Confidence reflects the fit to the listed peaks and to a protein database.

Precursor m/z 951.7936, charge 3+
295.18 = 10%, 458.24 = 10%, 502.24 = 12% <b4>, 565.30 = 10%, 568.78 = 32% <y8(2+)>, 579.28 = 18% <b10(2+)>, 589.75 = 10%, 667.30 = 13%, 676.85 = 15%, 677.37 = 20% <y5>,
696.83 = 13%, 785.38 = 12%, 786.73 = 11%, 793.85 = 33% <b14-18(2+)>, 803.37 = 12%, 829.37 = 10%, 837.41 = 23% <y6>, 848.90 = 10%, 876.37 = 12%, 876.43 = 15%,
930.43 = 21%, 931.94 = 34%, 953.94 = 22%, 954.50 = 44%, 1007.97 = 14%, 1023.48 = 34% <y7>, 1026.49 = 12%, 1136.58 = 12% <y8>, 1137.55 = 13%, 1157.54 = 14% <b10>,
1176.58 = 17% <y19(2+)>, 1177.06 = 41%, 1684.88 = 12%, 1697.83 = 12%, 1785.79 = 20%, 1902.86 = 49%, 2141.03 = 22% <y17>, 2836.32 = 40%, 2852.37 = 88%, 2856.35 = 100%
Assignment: EVLC(cam)PNKC(cam)GVMSQTLIWC(cam)LKC(cam)EK, probability 90%
Mods: carbamidomethylation on C4, carbamidomethylation on C8, carbamidomethylation on C18 and carbamidomethylation on C21
Calculated mass: 2852.3516 Da
Precursor error: +2.6 ppm
Cleavages seen: 7 of 22
Source protein: Izumo sperm-egg fusion protein 1 (Izumo1, Q9D9J7)
Residues: 132-154
Neutral mass: 2852.359 Da
Order taken from the database: E1-C4, P5-N6, K7-V10, M11-L15, L19-K23

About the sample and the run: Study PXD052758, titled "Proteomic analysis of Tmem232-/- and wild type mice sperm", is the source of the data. This one is from Mus musculus. Conditions of this sample: material: sperm from caudal epididymis; time: 8 weeks old; multiplexed genotypes: Tmem232 knockout and wild type. Digestion enzyme: trypsin. The mass spectrometer used for acquisition was timsTOF Pro. Fragment m/z values are singly charged equivalents where a charge could be assigned, and as recorded otherwise.